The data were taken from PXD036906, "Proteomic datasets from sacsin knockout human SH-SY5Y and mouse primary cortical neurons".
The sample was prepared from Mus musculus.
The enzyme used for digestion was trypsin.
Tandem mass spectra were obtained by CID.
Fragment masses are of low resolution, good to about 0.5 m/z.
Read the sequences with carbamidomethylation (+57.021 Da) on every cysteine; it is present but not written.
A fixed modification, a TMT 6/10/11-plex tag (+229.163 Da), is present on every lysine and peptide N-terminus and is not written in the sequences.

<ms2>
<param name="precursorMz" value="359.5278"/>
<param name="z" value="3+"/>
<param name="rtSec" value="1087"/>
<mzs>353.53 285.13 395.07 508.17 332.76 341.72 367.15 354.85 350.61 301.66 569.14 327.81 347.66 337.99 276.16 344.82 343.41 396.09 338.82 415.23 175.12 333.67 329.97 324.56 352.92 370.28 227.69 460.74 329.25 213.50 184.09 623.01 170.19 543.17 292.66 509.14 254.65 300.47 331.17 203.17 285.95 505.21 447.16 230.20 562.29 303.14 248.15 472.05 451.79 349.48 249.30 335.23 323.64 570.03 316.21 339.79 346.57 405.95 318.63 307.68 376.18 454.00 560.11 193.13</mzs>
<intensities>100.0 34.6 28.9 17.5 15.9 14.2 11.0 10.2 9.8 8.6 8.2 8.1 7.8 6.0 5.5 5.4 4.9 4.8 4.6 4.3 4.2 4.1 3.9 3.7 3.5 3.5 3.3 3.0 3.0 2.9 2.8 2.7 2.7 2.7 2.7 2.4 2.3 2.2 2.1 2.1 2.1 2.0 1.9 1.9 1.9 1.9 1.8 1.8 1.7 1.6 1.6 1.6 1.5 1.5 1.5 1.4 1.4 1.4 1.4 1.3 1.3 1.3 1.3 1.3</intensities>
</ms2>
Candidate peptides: {"HSDLGYR": "98%"}
Mods: only the fixed ones
Elemental formula: C44[13C]4H74N13[15N]O14
Mass error: +0.2 ppm
Intensity explained: 62%
Backbone bonds with an ion: 5 of 6
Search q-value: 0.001
Species: Mus musculus
Precursor neutral mass: 1075.562 Da
Peptide ends: one end was not made by the enzyme
Order taken from the database: S2-D3
Annotated peaks:
y(1) 175.12
y(4)++ 254.65
b(3)++ 285.13
b(4)-H2O++ 332.76
y(2) 337.99
b(4)++ 341.72
precursor-H2O+++ 353.53
b(1) 367.15
y(3) 395.07
y(3) isotope 396.09
y(4) 508.17
y(4) isotope 509.14
b(3) 569.14
b(3) isotope 570.03